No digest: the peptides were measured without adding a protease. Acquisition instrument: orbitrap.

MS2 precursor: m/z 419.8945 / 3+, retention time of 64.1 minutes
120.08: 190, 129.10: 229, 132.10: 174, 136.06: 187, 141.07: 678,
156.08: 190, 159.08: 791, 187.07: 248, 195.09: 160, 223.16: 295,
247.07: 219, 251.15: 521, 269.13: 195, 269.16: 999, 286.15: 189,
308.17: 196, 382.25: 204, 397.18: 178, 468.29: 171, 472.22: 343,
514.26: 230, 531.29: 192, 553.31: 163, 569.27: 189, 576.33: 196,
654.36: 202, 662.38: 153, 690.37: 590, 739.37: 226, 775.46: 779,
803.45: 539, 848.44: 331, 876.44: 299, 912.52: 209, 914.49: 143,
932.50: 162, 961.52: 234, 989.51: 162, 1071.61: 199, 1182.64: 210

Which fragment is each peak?
269.16 y2; 159.08 a2; 251.15 y2-18; 472.22 b4; 848.44 a8; 876.44 b8; 187.07 b2; 961.52 a9; 739.37 b7; 1182.64 y10-18; 382.25 y3; 1071.61 y9; 576.33 y5; 308.17 int IGH; 569.27 b5; 132.10 y1; 989.51 b9

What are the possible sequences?
GEERPIGHLHL - 99%

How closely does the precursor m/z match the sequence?
The calculated value is m/z 419.8948, and the resulting error is -0.7 ppm.

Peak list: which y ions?
y1, y2, y3, y5 and y9.